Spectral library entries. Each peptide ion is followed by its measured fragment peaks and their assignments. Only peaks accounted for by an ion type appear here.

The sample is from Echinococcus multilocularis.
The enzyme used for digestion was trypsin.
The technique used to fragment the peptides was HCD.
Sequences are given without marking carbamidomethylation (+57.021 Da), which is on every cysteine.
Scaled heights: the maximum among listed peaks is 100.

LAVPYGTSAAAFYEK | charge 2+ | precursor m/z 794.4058
120.081=68 "immonium F"
129.102=43 "y1-H2O"
130.086=16 "y1-NH3"
136.076=33 "immonium Y"
147.113=26 "y1"
157.133=34 "a2"
185.128=100 "b2"
233.128=83 "int. PY-CO"
261.123=29 "int. PY"
318.147=17 "int. PYG"
439.217=19 "y3"
586.285=20 "y4"
652.810=24 "y12++"
657.322=18 "y5"
728.364=17 "y6"
886.429=25 "y8"
987.475=19 "y9"
1044.499=65 "y10"
1207.565=30 "y11"
1304.622=33 "y12"
Confidence in the match: 99%

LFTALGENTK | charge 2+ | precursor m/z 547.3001
84.045=8 "immonium E-H2O"
84.081=28 "immonium K-NH3"
86.097=92 "immonium L/I"
102.056=6 "immonium E"
120.081=100 "immonium F"
129.102=33 "y1-H2O"
130.087=11 "y1-NH3"
143.118=12 "int. LG-CO"
145.097=8 "int. TA-CO"
147.113=16 "y1"
171.114=5 "int. LG"
173.092=10 "int. TA"
231.113=7 "int. FT-H2O"
233.165=67 "a2"
242.151=5 "int. ALG"
248.161=6 "y2"
249.124=6 "int. FT"
261.160=23 "b2"
344.197=10 "b3-H2O"
345.177=7 "y3-NH3"
362.205=18 "b3"
481.754=5 "y9-H2O++"
661.352=27 "y6"
732.391=14 "b7"
833.436=32 "y8"
Confidence in the match: 99%

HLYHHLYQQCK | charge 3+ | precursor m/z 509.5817
110.072=100 "immonium H"
129.102=35 "y1-H2O"
130.087=12 "y1-NH3"
133.043=7 "immonium C(cam)"
136.076=6 "immonium Y"
147.113=13 "y1"
223.156=17 "a2"
251.151=18 "b2"
257.125=5 "int. QQ"
301.130=5 "int. YH"
307.143=10 "y2"
344.669=11 "b5++"
396.204=10 "b3-H2O"
414.213=9 "b3"
418.174=8 "y3-NH3"
523.278=8 "a4"
546.240=5 "y4-NH3"
551.269=15 "b4"
688.331=4 "b5"
726.323=20 "y5"
839.403=9 "y6"
Confidence in the match: 99%